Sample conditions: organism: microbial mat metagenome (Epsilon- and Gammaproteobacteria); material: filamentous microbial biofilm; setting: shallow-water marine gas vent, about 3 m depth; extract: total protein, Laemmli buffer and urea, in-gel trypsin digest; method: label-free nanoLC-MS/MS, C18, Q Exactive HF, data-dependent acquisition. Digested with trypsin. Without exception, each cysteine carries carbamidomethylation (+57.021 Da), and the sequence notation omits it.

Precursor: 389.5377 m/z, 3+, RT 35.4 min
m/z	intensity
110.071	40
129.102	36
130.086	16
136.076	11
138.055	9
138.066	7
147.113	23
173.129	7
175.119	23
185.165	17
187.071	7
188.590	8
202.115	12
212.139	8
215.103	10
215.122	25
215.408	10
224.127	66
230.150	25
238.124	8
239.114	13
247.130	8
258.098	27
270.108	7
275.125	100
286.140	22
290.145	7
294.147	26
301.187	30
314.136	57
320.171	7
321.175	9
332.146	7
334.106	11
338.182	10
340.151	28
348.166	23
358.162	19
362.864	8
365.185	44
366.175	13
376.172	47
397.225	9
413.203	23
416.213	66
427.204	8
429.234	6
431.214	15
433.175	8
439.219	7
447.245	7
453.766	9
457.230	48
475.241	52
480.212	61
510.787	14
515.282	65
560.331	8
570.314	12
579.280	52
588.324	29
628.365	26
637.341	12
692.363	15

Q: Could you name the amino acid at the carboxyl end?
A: Lysine, i.e. K.

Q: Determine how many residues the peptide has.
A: 10 residues in total.

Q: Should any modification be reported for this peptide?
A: Yes; formylation on S7 and oxidation on M9.

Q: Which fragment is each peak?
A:
  147.113 y1
  294.147 y2
  365.185 y3
  480.212 y4
  579.280 y5
  290.145 y5²⁺
  692.363 y6
  275.125 b2
  138.066 b2²⁺
  376.172 b3
  188.590 b3²⁺
  475.241 b4
  238.124 b4²⁺
  588.324 b5
  129.102 y1-H2O
  130.086 y1-NH3
  230.150 y2-CH4SO
  301.187 y3-CH4SO
  416.213 y4-CH4SO
  515.282 y5-CH4SO
  628.365 y6-CH4SO
  358.162 b3-H2O
  457.230 b4-H2O
  570.314 b5-H2O
  247.130 a2
  447.245 a4
  560.331 a5
  187.071 int(S[+27.9949]A)
  215.103 int(VS[+27.9949])
  239.114 int(HT)
  286.140 int(VS[+27.9949]A)
  320.171 int(HTV-H2O)
  334.106 int(S[+27.9949]AM[+15.9949])
  338.182 int(HTV)
  433.175 int(VS[+27.9949]AM[+15.9949])
  110.071 immonium H

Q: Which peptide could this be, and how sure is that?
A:
  HHTVIVS[+27.9949]AM[+15.9949]K [0.90]

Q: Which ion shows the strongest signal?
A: The identity of the m/z 275.125 peak is b2: the first 2 residues (HH), charge 1+.

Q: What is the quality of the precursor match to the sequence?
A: Calculation gives m/z 389.5377, hence an error of -0.1 ppm.